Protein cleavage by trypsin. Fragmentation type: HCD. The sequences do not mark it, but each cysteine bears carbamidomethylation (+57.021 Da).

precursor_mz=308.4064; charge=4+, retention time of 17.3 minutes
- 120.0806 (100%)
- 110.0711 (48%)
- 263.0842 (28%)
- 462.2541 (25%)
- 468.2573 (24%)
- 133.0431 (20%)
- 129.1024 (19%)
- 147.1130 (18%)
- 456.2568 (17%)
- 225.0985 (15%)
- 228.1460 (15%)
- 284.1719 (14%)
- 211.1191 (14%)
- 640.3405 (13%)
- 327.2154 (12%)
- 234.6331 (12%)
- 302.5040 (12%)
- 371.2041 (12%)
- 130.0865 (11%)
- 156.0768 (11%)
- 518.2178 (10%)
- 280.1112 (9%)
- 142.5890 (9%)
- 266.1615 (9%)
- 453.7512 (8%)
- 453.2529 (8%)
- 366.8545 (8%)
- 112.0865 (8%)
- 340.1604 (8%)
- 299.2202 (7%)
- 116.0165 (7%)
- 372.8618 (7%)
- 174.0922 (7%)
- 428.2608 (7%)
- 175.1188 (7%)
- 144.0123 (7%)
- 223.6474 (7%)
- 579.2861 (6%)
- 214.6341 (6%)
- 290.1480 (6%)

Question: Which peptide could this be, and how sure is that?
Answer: {"CFARVEPSHK": "confident"}

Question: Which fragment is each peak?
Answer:
- y1 +K, 147.1130
- y2 +H, 284.1719
- y2(2+), 142.5890
- y3 +S, 371.2041
- y4 +P, 468.2573
- y4(2+), 234.6331
- y8(2+), 462.2541
- y1-H2O, 129.1024
- y1-NH3, 130.0865
- y2-H2O, 266.1615
- y5-H2O, 579.2861
- y5-H2O(2+), 290.1480
- y8-H2O(2+), 453.2529
- b4-NH3, 518.2178
- a1, 133.0431
- a2, 280.1112
- internal SH, 225.0985
- internal AR, 228.1460
- internal ARV, 327.2154
- internal ARVE, 456.2568
- imm H, 110.0711
- imm R-NH3, 112.0865
- imm F, 120.0806
- y8-H2O(2+) iso1, 453.7512

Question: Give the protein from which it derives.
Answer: Sarcoplasmic/endoplasmic reticulum calcium ATPase 1 (ATP2A1, O14983, Homo sapiens), residues 675 to 684; it is shared, with other genes numbering 3.

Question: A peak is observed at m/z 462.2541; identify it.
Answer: It is y8(2+) at m/z 462.2541: the last 8 residues (ARVEPSHK), charge 2+.